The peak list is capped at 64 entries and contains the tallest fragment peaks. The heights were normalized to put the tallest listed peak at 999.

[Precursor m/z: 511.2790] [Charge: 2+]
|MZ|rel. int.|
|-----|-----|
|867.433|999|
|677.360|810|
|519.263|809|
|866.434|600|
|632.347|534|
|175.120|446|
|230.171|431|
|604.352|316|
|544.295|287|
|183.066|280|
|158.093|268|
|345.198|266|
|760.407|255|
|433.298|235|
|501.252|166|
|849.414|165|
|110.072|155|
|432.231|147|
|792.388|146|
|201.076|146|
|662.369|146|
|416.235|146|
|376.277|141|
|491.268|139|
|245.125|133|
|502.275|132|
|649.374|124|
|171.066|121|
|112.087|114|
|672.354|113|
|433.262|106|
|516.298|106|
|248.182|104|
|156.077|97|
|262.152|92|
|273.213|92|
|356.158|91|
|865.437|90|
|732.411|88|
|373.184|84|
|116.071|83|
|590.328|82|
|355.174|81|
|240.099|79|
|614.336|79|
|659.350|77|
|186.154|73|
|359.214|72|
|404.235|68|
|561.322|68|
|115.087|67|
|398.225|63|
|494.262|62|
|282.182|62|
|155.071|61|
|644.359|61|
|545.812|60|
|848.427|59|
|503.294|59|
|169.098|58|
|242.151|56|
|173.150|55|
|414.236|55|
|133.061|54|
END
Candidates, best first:
- [TMT6plex]-N[Deamidated]SSLQSR (confidence 99%)
Molecular formula: C38[13C]4H73N12[15N]O16
Matched intensity: 50%
Measured neutral mass: 1020.543 Da
Ions assigned:
Imm-R-NH3	112.087
y1-NH3	158.093
y1	175.120
whole tag	230.171
internal LQ	242.151
y2-NH3	245.125
y2	262.152
b1	345.198
y3-NH3	373.184
a2	404.235
b2	432.231
a3	491.268
b3-H2O	501.252
precursor-H2O++	502.275
y4	503.294
b3	519.263
y5	590.328
a4	604.352
b4-H2O	614.336
b4	632.347
y6-H2O	659.350
y6	677.360
a5	732.411
b5	760.407

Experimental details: Sample species: Mus musculus. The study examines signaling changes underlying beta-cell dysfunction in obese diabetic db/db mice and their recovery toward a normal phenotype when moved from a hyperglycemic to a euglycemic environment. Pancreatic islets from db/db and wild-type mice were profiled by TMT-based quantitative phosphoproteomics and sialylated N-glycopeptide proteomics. Recorded for this sample: strain: C57BL/6J; material: pancreatic islets.